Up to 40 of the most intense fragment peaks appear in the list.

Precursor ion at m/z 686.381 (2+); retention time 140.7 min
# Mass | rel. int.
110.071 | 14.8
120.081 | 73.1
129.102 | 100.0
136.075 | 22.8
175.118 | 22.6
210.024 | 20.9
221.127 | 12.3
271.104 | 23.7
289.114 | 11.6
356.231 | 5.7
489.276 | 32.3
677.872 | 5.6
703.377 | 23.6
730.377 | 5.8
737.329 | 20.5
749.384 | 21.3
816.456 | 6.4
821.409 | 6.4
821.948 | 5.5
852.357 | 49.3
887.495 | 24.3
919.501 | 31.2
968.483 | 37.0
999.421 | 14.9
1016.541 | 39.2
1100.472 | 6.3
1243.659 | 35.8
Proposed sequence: KGGIEAIVDQVSR
Confidence: 99%
Monoisotopic mass: 1370.7518 Da | Explained intensity: 29% | Residues whose order the peaks leave open: G2-I4, V8-D9, Q10-S12
Labelled peaks: 175.118: y1 | 489.276: y4 | 703.377: y6 | 816.456: y7 | 887.495: y8 | 1016.541: y9 | 1243.659: y12 | 356.231: b4 | 677.872: precursor-NH3++

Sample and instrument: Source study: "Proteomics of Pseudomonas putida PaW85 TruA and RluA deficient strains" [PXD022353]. Organism: Pseudomonas putida KT2440. Sample details: strain: PaW85 (KT2440 isogenic); material: whole cells; genotype: wild type; medium: M9 glucose + casamino acids; time: mid-log phase. The protease used was trypsin. Measured on LTQ Orbitrap XL.